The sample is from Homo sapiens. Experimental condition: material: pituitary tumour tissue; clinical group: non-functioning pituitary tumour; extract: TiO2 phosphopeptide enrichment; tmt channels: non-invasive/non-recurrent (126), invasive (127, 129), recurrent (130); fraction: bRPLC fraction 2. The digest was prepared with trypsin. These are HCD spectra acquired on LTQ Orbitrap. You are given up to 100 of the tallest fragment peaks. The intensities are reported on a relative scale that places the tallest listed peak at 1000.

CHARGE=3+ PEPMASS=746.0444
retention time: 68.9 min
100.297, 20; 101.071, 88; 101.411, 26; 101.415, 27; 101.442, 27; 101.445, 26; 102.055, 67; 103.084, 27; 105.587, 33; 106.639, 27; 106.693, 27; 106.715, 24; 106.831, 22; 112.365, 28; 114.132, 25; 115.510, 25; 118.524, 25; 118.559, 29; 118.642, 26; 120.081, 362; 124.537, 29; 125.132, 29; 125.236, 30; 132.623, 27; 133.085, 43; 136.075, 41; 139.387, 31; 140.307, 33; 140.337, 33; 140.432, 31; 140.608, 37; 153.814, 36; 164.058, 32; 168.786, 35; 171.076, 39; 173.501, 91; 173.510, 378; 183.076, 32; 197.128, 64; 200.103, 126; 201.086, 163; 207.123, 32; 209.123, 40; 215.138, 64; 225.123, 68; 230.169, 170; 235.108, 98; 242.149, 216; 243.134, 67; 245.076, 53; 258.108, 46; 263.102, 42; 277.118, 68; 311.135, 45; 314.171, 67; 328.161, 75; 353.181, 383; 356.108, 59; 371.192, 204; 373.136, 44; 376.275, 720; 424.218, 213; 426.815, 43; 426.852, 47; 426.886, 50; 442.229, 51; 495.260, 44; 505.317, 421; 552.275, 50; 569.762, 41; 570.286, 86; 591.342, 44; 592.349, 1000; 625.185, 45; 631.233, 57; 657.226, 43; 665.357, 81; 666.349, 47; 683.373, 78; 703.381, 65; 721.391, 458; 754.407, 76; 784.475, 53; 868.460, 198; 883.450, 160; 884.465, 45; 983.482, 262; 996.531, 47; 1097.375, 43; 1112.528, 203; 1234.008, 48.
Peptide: ELQAQIAELQEDFESEK[TMT6plex], 99%
Elemental formula: C94[13C]4H155N22[15N]O36
Monoisotopic mass: 2235.1110 Da
Bonds covered: 15 of 16
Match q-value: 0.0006
Species: Homo sapiens
Neutral mass: 2235.111 Da
Order not fixed by the main ion series: E1-L2
Peak identities:
Q immonium	101.071
a1	102.055
F immonium	120.081
internal AE-H2O	183.076
internal QA	200.103
internal AE	201.086
a2	215.138
b2-H2O	225.123
cleaved tag	230.169
internal DF-CO	235.108
internal LQ	242.149
b2	243.134
internal ED	245.076
internal QE	258.108
internal DF	263.102
internal FE	277.118
internal IAE	314.171
internal QAQ	328.161
b3-H2O	353.181
b3	371.192
internal QED	373.136
y1	376.275
b4-H2O	424.218
b4	442.229
y2	505.317
b5-H2O	552.275
b5	570.286
y3	592.349
b6-H2O	665.357
b6-NH3	666.349
b6	683.373
y4-H2O	703.381
y4	721.391
b7	754.407
y5	868.460
b8	883.450
y6	983.482
b9	996.531
y7	1112.528